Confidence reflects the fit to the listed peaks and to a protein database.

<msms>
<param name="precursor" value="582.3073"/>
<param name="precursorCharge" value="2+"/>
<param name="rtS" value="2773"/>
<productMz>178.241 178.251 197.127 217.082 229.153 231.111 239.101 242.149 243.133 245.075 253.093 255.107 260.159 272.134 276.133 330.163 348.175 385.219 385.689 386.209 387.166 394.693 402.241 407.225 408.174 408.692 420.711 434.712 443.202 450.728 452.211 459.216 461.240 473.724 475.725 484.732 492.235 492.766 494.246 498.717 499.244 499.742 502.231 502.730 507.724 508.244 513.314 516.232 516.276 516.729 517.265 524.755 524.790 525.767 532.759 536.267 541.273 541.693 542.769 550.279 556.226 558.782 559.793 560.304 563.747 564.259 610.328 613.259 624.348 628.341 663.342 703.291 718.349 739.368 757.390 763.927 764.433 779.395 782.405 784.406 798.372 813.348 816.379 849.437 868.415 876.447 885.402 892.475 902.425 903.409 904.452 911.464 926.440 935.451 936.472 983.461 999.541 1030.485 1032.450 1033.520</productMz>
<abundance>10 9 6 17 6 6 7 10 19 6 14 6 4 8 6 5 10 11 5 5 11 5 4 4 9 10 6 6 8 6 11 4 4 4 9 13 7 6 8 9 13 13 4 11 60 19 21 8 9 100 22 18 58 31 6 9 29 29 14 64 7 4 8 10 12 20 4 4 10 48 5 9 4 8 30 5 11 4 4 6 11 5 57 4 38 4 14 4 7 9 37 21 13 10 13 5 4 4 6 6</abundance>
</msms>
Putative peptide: DRIKDEFQL [99%]
Formula: C51H82N14O17; Calculated monoisotopic mass: 1162.5982 Da; Error: +1.6 ppm; Explained intensity: 23%; Bond coverage: 7 of 8; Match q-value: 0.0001; Protein match: TLE family member 5 (TLE5, Q08117); Position in protein: 27-35; Observed mass: 1162.600 Da; Residues the ladder does not order: Q8-L9
Ion assignments: 260.159 is y2 | 407.225 is y3 | 536.267 is y4 | 779.395 is y6 | 892.475 is y7 | 524.790 is y8++ | 272.134 is b2 | 385.219 is b3 | 513.314 is b4 | 628.341 is b5 | 757.390 is b6 | 904.452 is b7 | 242.149 is y2-H2O | 243.133 is y2-NH3 | 516.276 is y8-NH3++ | 255.107 is b2-NH3 | 610.328 is b5-H2O | 739.368 is b6-H2O | 508.244 is b8-NH3++
Further peaks fit a co-eluting peptide: DHM[Oxidation]RFISEL, charge 2, m/z 582.28; its peaks: 253.093 is b2 | 348.175 is y3 | 556.226 is b4 | 764.433 is y6 | 816.379 is b6 | 903.409 is b7 | 911.464 is y7 | 1032.450 is b8

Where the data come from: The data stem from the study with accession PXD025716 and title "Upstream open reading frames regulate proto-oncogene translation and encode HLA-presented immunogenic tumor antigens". The biological material was derived from Homo sapiens. The samples were not digested with a protease. Peptide fragmentation: CID.